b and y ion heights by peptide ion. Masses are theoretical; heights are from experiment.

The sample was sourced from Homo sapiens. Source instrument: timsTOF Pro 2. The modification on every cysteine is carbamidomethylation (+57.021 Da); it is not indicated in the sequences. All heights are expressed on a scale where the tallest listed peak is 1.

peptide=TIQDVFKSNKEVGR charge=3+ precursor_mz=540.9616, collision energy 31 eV
mz 1064.585 intens 0.28 (y9) | mz 919.488 intens 0.30 (b8) | mz 917.516 intens 0.21 (y8) | mz 789.421 intens 0.39 (y7) | mz 704.361 intens 0.53 (b6)
mz 703.873 intens 0.39 (y12^2+) | mz 702.389 intens 0.08 (y6) | mz 695.372 intens 0.37 (b12^2+) | mz 639.844 intens 0.56 (y11^2+) | mz 588.346 intens 0.28 (y5)
mz 582.330 intens 0.70 (y10^2+) | mz 532.796 intens 1.00 (y9^2+) | mz 460.251 intens 0.60 (y4) | mz 460.248 intens 0.61 (b8^2+) | mz 459.262 intens 0.10 (y8^2+)
mz 395.214 intens 0.33 (y7^2+) | mz 343.198 intens 0.17 (b3) | mz 331.209 intens 0.16 (y3) | mz 215.139 intens 0.39 (b2)

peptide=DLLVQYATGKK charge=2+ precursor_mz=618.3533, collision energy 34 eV
mz 1007.588 intens 0.31 (y9) | mz 894.504 intens 0.29 (y8) | mz 795.436 intens 0.15 (y7) | mz 667.377 intens 0.38 (y6) | mz 569.329 intens 0.28 (b5)
mz 504.314 intens 0.65 (y5) | mz 441.271 intens 0.31 (b4) | mz 433.277 intens 0.39 (y4) | mz 342.202 intens 0.82 (b3) | mz 332.229 intens 0.35 (y3)
mz 229.118 intens 1.00 (b2)

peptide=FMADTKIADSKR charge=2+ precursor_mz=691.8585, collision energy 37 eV
mz 1104.601 intens 0.45 (y10) | mz 1033.564 intens 0.57 (y9) | mz 993.471 intens 0.31 (b9) | mz 918.537 intens 0.67 (y8) | mz 817.489 intens 0.58 (y7)
mz 689.394 intens 0.11 (y6) | mz 576.310 intens 1.00 (y5) | mz 566.228 intens 0.23 (b5) | mz 505.273 intens 0.25 (y4) | mz 465.180 intens 0.12 (b4)
mz 390.246 intens 0.13 (y3) | mz 279.116 intens 0.64 (b2)